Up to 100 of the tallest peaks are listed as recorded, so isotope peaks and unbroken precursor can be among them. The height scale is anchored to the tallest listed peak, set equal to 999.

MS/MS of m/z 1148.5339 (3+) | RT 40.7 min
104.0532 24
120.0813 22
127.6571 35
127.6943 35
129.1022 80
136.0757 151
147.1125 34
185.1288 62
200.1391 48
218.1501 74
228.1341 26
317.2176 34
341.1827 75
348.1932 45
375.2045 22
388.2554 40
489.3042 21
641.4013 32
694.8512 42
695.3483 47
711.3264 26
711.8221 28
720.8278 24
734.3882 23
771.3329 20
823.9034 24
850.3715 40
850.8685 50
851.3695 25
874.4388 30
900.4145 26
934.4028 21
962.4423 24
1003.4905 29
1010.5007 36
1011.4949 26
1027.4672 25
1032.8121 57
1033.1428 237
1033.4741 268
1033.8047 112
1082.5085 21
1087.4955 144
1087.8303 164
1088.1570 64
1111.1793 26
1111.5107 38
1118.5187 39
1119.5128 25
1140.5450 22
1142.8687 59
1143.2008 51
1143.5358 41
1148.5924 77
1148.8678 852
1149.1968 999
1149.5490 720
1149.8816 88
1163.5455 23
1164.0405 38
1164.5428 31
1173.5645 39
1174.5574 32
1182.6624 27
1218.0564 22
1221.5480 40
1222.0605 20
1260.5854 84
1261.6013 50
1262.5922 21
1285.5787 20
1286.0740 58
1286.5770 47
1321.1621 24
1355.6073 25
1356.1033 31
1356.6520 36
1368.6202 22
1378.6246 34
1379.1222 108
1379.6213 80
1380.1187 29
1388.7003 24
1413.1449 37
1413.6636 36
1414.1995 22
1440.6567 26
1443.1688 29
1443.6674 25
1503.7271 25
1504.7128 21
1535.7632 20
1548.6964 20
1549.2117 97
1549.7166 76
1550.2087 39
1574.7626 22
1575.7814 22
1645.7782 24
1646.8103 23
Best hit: IAYPDKWEDYSAMEVAADKSYFENMTAVAK (near certain)
Elemental formula: C155H227N35O50S2
Precursor mass error: +1.8 ppm
Bond coverage: 21 of 29
From protein: Endothelin-converting enzyme 1 (Celly_1578, F0RA58)
Position in protein: 433-462
Measured neutral mass: 3442.580 Da
Residues whose order the peaks leave open: I1-A2, P4-K6, Y10-S11, A12-E14, F22-E23, N24-M25
Marked peaks: y1 147.1125 | y2 218.1501 | y3 317.2176 | y4 388.2554 | y5 489.3042 | y7 734.3882 | y9 1010.5007 | y10 1173.5645 | y11 1260.5854 | y12 1388.7003 | y12^2+ 694.8512 | y13 1503.7271 | y14 1574.7626 | y15 1645.7782 | y21^2+ 1163.5455 | y23^2+ 1285.5787 | y24^2+ 1378.6246 | y27^2+ 1548.6964 | y27^3+ 1032.8121 | b2 185.1288 | b3 348.1932 | b7 874.4388 | b8 1003.4905 | b9 1118.5187 | b11 1368.6202 | b14^2+ 850.3715 | b23^2+ 1355.6073 | y1-18 129.1022 | y2-18 200.1391 | b12-18^2+ 711.3264 | b12-17^2+ 711.8221 | b17-17^2+ 962.4423 | parent-17^3+ 1142.8687 | int(PDK) 341.1827 | int(PDKWED) 771.3329 | imm M 104.0532 | imm F 120.0813 | imm Y 136.0757 | y12^2+ isotope 695.3483 | b14^2+ isotope 850.8685 | b14^2+ 2nd isotope 851.3695 | b9 isotope 1119.5128 | parent-17^3+ isotope 1143.2008 | parent-17^3+ 2nd isotope 1143.5358 | y21^2+ isotope 1164.0405 | y21^2+ 2nd isotope 1164.5428 | y23^2+ isotope 1286.0740 | y23^2+ 2nd isotope 1286.5770 | b23^2+ isotope 1356.1033

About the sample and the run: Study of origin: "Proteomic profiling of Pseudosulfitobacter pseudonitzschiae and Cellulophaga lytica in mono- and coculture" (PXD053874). The study's record names Cellulophaga lytica and Pseudosulfitobacter pseudonitzschiae. Conditions of this sample: material: cells from agar colonies; medium: RMAR agar (1.2% agar). Protease: trypsin. Acquisition details: instrument Orbitrap Exploris 480, fragmentation HCD.